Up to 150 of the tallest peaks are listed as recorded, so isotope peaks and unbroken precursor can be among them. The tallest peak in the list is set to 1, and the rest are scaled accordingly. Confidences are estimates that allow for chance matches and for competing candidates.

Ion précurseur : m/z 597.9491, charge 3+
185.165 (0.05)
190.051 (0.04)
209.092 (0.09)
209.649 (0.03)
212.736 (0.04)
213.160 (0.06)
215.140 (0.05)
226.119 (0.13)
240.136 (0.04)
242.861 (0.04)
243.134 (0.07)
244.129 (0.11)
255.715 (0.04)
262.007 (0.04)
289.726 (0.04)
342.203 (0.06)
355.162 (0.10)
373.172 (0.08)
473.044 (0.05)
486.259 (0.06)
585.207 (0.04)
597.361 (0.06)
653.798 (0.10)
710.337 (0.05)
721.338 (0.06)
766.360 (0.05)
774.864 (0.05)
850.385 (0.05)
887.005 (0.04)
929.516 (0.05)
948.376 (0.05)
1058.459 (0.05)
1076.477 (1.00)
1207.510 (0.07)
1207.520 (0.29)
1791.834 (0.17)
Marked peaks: 721.34 = y6; 850.39 = y7 +E; 1076.48 = y9 +PE; 1207.52 = y10 +M; 653.80 = y11++ +V; 710.34 = y12++ +I; 774.86 = y13++ +E; 244.13 = b2 +DK; 373.17 = b3 +E; 486.26 = b4 +I; 1058.46 = y9-H2O; 766.36 = y13-NH3++; 226.12 = b2-H2O; 355.16 = b3-H2O; 1791.83 = parent; 185.17 = IV-CO internal; 213.16 = IV internal; 215.14 = EI-CO internal; 243.13 = EI internal; 342.20 = EIV internal
Putative peptide: DKEIVMPEEHHGNEK, 99%
Modifications: none; Molecular formula: C75H118N22O27S; Error: -0.2 ppm; Explained intensity: 78%; Bonds covered: 7 of 14; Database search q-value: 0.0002; Source protein: ARF guanine-nucleotide exchange factor 2 (GEA2, P39993); Location: 753-767; Organism: Saccharomyces cerevisiae

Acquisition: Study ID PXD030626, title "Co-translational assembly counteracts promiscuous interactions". Species: Saccharomyces cerevisiae. Recorded for this sample: material: affinity pull-down eluate. Protease: trypsin. MS instrument: Orbitrap Fusion Lumos. Where isotope peaks gave a fragment's charge, it was converted to its singly charged m/z.